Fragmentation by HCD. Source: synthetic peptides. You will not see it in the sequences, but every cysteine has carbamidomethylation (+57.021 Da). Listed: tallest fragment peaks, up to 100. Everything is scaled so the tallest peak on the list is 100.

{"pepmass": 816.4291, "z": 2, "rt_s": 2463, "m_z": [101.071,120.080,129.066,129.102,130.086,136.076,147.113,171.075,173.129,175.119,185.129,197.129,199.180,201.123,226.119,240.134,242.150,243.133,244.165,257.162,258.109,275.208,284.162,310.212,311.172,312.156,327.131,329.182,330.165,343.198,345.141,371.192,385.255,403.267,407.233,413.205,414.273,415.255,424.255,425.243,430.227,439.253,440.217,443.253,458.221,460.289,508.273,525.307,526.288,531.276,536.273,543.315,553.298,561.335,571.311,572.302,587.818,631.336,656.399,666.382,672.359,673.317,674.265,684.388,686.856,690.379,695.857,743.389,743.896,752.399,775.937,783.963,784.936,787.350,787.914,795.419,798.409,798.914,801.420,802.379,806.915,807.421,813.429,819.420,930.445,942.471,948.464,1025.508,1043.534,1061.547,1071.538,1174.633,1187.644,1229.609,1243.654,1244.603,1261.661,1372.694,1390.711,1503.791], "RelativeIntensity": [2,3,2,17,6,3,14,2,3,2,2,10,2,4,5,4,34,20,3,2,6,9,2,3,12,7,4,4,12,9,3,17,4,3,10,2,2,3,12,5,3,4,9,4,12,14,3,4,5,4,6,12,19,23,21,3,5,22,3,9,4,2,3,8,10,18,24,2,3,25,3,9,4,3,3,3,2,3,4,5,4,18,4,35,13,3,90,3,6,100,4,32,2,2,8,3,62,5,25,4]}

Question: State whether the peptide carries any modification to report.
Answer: No, nothing to report.

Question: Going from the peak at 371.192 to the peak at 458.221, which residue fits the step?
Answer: The interval measures 87.029 and matches serine (S), residue mass 87.032.

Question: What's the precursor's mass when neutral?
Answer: It comes to 1630.844 Da, via (m/z − 1.00728) × 2.

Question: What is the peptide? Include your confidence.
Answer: GALESLIEEETGQKK (0.99)

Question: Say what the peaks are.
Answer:
a2 101.07
b2 129.07
y1-H2O 129.10
y1-NH3 130.09
y1 147.11
internal SL-CO 173.13
internal AL 185.13
internal SL 201.12
b3 242.15
internal LE 243.13
internal QK 257.16
y2 275.21
internal LES-H2O 312.16
internal LES 330.17
a4 343.20
b4 371.19
y3-H2O 385.26
y3 403.27
a5 430.23
b5-H2O 440.22
internal LESL 443.25
b5 458.22
y4 460.29
y9++ 531.28
a6 543.32
b6-H2O 553.30
y5 561.34
b6 571.31
y10++ 587.82
y11++ 631.34
a7 656.40
b7-H2O 666.38
b7 684.39
y12-H2O++ 686.86
y6 690.38
y12++ 695.86
y13++ 752.40
y14++ 787.91
b8-H2O 795.42
precursor-H2O++ 807.42
b8 813.43
y7 819.42
y8-H2O 930.45
b9 942.47
y8 948.46
y9-H2O 1043.53
y9 1061.55
y10 1174.63
y11-H2O 1243.65
y11 1261.66
y12-H2O 1372.69
y12 1390.71
y13 1503.79

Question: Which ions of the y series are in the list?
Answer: y1, y2, y3, y4, y5, y6, y7, y8, y9, y10, y11, y12, y13 and y14.